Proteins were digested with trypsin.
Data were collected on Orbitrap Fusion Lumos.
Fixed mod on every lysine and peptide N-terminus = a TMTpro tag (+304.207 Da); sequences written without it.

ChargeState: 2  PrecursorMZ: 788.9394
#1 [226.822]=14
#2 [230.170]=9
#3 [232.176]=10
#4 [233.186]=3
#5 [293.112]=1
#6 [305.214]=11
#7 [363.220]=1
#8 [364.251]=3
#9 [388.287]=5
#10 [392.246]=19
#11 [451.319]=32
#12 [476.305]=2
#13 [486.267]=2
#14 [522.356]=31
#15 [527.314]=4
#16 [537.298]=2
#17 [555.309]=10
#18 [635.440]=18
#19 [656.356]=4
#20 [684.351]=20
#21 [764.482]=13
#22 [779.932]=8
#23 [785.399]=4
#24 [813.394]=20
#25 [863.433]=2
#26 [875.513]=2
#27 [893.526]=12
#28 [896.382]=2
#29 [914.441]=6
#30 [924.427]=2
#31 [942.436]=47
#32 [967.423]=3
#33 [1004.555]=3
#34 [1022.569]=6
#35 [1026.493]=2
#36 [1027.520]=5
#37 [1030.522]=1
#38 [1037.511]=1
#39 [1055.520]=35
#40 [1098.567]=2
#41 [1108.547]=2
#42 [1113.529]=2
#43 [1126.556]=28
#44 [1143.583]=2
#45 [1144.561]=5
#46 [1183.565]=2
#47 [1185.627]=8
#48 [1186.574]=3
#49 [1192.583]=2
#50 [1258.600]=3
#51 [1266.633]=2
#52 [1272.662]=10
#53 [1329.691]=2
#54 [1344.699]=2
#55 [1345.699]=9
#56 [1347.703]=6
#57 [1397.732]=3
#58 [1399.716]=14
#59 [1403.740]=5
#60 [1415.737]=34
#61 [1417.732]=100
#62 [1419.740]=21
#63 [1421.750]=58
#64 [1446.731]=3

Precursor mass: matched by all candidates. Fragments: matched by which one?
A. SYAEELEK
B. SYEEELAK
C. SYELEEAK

Final answer: B, SYEEELAK.

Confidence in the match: very high
Peak annotations: 293.112 (internal YE); 305.214 (intact tag); 364.251 (a1); 392.246 (b1); 451.319 (y1); 522.356 (y2); 527.314 (a2); 537.298 (b2-H2O); 555.309 (b2); 635.440 (y3); 656.356 (a3); 684.351 (b3); 764.482 (y4); 779.932 (precursor-H2O++); 785.399 (a4); 813.394 (b4); 875.513 (y5-H2O); 893.526 (y5); 914.441 (a5); 924.427 (b5-H2O); 942.436 (b5); 1004.555 (y6-H2O); 1022.569 (y6); 1027.520 (a6); 1037.511 (b6-H2O); 1055.520 (b6); 1098.567 (a7); 1108.547 (b7-H2O); 1126.556 (b7); 1185.627 (y7)